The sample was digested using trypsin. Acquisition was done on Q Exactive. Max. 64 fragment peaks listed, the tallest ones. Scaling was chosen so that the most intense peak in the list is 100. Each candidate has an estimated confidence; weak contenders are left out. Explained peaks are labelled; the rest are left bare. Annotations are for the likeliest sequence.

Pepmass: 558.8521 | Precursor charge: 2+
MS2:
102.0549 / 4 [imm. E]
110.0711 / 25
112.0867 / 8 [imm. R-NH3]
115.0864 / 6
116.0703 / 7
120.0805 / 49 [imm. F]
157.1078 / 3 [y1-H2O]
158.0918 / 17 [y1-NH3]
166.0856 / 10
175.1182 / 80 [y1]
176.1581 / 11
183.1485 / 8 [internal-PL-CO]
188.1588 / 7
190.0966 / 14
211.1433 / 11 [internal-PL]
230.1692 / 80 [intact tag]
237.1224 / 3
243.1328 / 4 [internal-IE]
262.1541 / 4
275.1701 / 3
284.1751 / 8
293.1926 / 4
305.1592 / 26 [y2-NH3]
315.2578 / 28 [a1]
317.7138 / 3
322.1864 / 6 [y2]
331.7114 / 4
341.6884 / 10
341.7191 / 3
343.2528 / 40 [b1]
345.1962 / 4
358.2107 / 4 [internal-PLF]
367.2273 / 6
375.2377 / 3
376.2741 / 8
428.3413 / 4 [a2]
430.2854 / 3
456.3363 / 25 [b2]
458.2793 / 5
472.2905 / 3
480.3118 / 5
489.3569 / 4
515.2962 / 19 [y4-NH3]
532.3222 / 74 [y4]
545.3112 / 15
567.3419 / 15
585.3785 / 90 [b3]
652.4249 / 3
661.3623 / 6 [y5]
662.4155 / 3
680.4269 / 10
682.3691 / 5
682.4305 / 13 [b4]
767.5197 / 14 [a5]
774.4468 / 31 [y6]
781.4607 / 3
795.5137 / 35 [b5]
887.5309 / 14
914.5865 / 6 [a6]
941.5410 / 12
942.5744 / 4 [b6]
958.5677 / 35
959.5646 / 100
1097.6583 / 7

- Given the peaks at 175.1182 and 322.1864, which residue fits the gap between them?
  The step is 147.0682; phenylalanine (F) has residue mass 147.0684 and matches it.

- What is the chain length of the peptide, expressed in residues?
  The peptide has 7 residues.

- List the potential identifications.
  [TMT6plex]-IIEPLFR, probability 0.99

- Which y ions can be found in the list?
  y1, y2, y4, y5 and y6.

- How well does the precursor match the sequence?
  The error is -0.8 ppm, given a calculated m/z of 558.8526.

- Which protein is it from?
  Serine/threonine protein phosphatase 2A regulatory subunit (NEMVEDRAFT_v1g220177, A7SZY8), residues 312 to 318.

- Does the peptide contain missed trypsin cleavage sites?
  Missed sites: 0.